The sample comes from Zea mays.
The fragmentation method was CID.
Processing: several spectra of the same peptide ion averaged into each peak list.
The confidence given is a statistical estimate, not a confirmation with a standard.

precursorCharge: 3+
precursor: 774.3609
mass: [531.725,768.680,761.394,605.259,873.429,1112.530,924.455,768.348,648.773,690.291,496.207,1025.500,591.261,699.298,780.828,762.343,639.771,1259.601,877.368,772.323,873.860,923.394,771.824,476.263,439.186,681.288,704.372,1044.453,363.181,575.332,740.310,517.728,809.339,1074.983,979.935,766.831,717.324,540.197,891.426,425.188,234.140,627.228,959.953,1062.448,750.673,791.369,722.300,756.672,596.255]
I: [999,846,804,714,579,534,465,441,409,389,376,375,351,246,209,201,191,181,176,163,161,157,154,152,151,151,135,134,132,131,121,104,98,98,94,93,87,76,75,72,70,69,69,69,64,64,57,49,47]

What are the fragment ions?
y2 (234.140), y3 (363.181), y4 (476.263), y5 (575.332), y6 (704.372), y7 (761.394), y8 (924.455), y9 (1025.500), y10 (1112.530), y11 (1259.601), y14^2 (791.369), y16^2 (891.426), y17^2 (959.953), y19^2 (1074.983), y20^3 (750.673), b5 (540.197), b6 (627.228), b7 (740.310), b8 (877.368), b8^2 (439.186), b9^2 (496.207), b10 (1062.448), b10^2 (531.725), b11^2 (605.259), b12^2 (648.773), b13^2 (699.298), b14^2 (780.828), b15^2 (809.339), b16^2 (873.860), b17^2 (923.394), b18^2 (979.935), b19^2 (1044.453), b7-H2O (722.300), b11-H2O^2 (596.255), b12-H2O^2 (639.771), b13-H2O^2 (690.291), b14-H2O^2 (771.824), parent-H2O^3 (768.348), parent-NH3^3 (768.680), b14-H2O^2 iso1 (772.323)

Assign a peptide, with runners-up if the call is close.
ATDDHSLHNAFSTYGEVLESK [very high]